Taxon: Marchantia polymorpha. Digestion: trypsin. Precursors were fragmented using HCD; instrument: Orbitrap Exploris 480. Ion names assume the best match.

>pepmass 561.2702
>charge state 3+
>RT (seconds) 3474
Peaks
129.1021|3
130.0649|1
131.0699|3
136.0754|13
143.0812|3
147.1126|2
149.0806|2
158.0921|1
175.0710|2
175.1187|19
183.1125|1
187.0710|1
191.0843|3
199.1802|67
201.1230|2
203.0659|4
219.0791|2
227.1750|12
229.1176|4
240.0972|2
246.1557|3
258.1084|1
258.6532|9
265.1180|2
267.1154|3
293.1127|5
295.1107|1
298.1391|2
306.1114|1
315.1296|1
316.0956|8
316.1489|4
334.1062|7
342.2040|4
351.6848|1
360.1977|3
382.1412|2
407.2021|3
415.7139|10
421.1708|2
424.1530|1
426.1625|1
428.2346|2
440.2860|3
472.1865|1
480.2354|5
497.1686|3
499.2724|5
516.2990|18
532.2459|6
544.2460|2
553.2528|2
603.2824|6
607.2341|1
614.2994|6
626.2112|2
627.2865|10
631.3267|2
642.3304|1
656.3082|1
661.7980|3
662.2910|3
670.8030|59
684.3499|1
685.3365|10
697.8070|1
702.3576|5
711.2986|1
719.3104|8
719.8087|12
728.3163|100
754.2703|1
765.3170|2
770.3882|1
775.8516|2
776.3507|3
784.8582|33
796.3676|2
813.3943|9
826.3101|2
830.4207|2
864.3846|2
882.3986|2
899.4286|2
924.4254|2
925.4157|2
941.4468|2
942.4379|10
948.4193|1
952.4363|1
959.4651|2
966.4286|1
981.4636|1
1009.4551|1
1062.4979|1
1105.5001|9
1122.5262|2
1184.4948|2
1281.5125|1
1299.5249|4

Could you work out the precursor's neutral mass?
1680.789 Da, where the mass equals 3 times (m/z − 1.00728).

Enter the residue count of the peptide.
Residues: 14.

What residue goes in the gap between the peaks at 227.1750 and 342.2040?
Observed 115.0290, residue mass 115.0269, matched to aspartate (D).

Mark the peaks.
y1 at 175.1187 | y4 at 516.2990 | y4(2+) at 258.6532 | y5 at 631.3267 | y6 at 702.3576 | y6(2+) at 351.6848 | y7 at 830.4207 | y7(2+) at 415.7139 | y8 at 959.4651 | y8(2+) at 480.2354 | y9 at 1122.5262 | y10(2+) at 627.2865 | y11(2+) at 670.8030 | y12(2+) at 728.3163 | y13(2+) at 784.8582 | b2 at 227.1750 | b3 at 342.2040 | y1-NH3 at 158.0921 | y3-NH3 at 428.2346 | y4-NH3 at 499.2724 | y5-NH3 at 614.2994 | y6-H2O at 684.3499 | y6-NH3 at 685.3365 | y7-NH3 at 813.3943 | y7-NH3(2+) at 407.2021 | y8-H2O at 941.4468 | y8-NH3 at 942.4379 | y9-NH3 at 1105.5001 | y9-NH3(2+) at 553.2528 | y11-H2O(2+) at 661.7980 | y11-NH3(2+) at 662.2910 | y12-H2O(2+) at 719.3104 | y12-NH3(2+) at 719.8087 | y13-H2O(2+) at 775.8516 | y13-NH3(2+) at 776.3507 | a2 at 199.1802 | int(DS-CO) at 175.0710 | int(AD) at 187.0710 | int(SM-CO) at 191.0843 | int(LD-CO) at 201.1230 | int(DS) at 203.0659 | int(SM) at 219.0791 | int(LD) at 229.1176 | int(EQ-H2O) at 240.0972 | int(EQ) at 258.1084 | int(YE-CO) at 265.1180 | int(MY-CO) at 267.1154 | int(YE) at 293.1127 | int(MY) at 295.1107 | int(LDS-H2O) at 298.1391 | int(QAD) at 315.1296 | int(DSM-H2O) at 316.0956 | int(LDS) at 316.1489 | int(DSM) at 334.1062 | int(SMY) at 382.1412 | int(YEQ) at 421.1708 | int(MYE) at 424.1530 | int(DSMY) at 497.1686 | Y immonium at 136.0754

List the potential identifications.
LLDSMYEQADANRR
P(correct): 0.99